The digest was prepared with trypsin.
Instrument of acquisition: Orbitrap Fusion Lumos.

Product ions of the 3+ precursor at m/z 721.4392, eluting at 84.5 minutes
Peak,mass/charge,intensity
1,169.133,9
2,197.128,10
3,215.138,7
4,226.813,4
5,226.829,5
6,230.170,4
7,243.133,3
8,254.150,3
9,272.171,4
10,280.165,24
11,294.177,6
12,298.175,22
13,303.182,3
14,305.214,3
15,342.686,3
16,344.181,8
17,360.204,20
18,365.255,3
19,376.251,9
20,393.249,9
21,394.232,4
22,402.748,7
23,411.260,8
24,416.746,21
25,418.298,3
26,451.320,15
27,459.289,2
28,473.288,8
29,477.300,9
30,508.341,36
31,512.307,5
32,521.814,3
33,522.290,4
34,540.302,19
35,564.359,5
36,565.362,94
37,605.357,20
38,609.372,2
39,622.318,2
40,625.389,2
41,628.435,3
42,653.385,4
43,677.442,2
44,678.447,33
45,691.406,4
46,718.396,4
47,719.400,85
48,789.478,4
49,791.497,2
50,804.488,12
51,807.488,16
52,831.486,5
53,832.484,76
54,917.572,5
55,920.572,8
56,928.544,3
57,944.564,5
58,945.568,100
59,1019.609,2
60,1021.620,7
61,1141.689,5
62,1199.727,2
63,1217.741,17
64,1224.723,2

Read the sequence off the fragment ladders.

For the precursor at m/z 721.4392 in charge state 3+, the neutral mass is 2161.296 Da.

Reading from the C-terminal end, the y series starts at water plus a proton (19.018):
y1 451.320: +432.302 = K(+304.21)
y2 508.341: +57.021 = G
y3 565.362: +57.021 = G
y4 678.447: +113.085 = L/I
y5 807.488: +129.041 = E
y6 920.572: +113.084 = L/I
y7 1021.620: +101.048 = T
y9 1217.741: +196.121 = a mass that would fit P + V
What remains between the final y ion and the whole peptide (MH+)? 944.56 = a gap, not read here

Stepping through the b ions from the N-terminus, beginning from a proton (1.007):
b1 376.251: +375.244 = A with the terminal +304.21
b2 477.300: +101.049 = T
b3 605.357: +128.057 = Q
b4 719.400: +114.043 = N
b5 832.484: +113.084 = L/I
b6 945.568: +113.084 = L/I
b8 1141.689: +196.121 = a mass that would fit P + V

Combined: [+304.2071]-ATQNLL{196.121}TLELGGK[+304.2071]. These steps give only the mass of each gap. Leu and Ile weigh the same, so both are written L.

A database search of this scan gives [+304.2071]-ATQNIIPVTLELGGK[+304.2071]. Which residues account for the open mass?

The gap of 196.121 is PV, calculated 196.121.
Its calculated mass is 2161.297 Da, and the precursor gives 2161.296.

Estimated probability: 99%
Matched peaks: 945.568 b6, 565.362 y3, 719.400 b4, 832.484 b5, 508.341 y2, 678.447 y4, 280.165 int PVT-18, 298.175 int PVT, 605.357 b3, 540.302 int PVTLE, 1217.741 y9, 807.488 y5, 451.320 y1, 804.488 a5, 197.128 int PV, 169.133 int PV-28, 376.251 b1, 477.300 b2, 411.260 int IPVT, 344.181 int TLE, 920.572 y6, 215.138 int TL, 1021.620 y7, 917.572 a6, 1141.689 b8, 789.478 y5-18, 653.385 int PVTLEL, 691.406 a4, 305.214 intact tag, 243.133 int LE, 928.544 b6-17, 1224.723 b9-18, 609.372 y9(2+), 459.289 b2-18, 1199.727 y9-18